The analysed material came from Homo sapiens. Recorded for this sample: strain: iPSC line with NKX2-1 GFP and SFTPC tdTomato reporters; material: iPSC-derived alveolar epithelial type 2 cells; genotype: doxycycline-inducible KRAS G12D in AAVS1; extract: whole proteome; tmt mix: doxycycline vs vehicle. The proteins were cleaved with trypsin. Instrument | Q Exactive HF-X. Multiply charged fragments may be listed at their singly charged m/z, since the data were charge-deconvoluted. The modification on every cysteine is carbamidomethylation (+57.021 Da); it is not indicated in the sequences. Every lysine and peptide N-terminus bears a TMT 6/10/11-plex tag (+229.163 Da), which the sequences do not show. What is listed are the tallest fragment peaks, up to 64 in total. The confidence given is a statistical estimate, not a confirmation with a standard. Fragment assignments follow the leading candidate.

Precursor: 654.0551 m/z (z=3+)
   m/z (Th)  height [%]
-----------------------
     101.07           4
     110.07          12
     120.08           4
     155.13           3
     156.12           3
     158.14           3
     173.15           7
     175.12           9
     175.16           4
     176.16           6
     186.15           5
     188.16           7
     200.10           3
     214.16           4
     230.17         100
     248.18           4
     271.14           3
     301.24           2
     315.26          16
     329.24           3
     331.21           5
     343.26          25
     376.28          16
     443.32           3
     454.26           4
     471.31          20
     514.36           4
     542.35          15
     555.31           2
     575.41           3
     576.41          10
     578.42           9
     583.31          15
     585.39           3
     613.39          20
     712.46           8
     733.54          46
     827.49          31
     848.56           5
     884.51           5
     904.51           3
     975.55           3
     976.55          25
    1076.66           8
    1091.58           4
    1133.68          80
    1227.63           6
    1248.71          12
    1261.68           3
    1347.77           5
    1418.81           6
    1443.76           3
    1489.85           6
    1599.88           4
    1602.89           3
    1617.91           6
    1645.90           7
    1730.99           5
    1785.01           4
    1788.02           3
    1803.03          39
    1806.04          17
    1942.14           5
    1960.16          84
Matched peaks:
mz,ion
376.28,y1 +K
733.54,y2 +K
848.56,y3 +D
1076.66,y5 +PM
1133.68,y6 +G
1248.71,y7 +D
1347.77,y8 +V
1418.81,y9 +A
1489.85,y10 +A
1617.91,y11 +Q
343.26,b1 +L
471.31,b2 +Q
542.35,b3 +A
613.39,b4 +A
712.46,b5 +V
827.49,b6 +D
884.51,b7 +G
1227.63,b10 +PMD
315.26,a1
443.32,a2
514.36,a3
585.39,a4
1960.16,precursor
200.10,internal QA
271.14,internal QAA
101.07,imm(Q)
230.17,tag ion
Rank 1: LQAAVDGPMDKK
Reliability: firm, 99%
Mods: only the fixed ones
Formula: C78[13C]12H153N18[15N]3O24S
Cleavages seen: 10 of 11
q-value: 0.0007
Protein: B-cell receptor-associated protein 31 (BCAP31, P51572)
Protein positions: 233-244
Stretches of unproven order: P8-M9